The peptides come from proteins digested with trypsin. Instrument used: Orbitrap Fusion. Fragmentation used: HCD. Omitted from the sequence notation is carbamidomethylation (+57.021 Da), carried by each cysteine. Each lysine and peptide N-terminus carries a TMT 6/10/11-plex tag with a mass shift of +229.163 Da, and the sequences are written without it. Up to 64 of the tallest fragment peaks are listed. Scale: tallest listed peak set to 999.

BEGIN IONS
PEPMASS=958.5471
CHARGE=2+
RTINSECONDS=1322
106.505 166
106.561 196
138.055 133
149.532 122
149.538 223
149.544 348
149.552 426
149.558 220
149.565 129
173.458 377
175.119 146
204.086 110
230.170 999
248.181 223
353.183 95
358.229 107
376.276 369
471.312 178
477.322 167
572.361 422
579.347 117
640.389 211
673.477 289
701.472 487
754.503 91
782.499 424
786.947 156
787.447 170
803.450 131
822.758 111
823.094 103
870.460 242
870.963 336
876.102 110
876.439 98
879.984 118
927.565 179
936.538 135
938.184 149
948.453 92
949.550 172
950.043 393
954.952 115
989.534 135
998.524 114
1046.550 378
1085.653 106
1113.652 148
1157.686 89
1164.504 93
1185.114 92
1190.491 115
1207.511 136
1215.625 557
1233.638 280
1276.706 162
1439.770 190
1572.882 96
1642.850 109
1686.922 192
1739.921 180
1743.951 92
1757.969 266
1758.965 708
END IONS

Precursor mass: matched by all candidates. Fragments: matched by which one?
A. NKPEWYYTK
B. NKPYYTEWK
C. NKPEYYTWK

A

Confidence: very strong, 99%
Explained peaks:
tag ion	230.17
y1	376.28
y2	477.32
y3	640.39
a2	673.48
b2	701.47
y8^2	786.95
y8^2 M+1	787.45
y4	803.45
b4	927.57
precursor-H2O^2	949.55
precursor-NH3^2	950.04
y5	989.53
a5	1085.65
b5	1113.65
y7	1215.63
b6	1276.71
b7	1439.77
y8	1572.88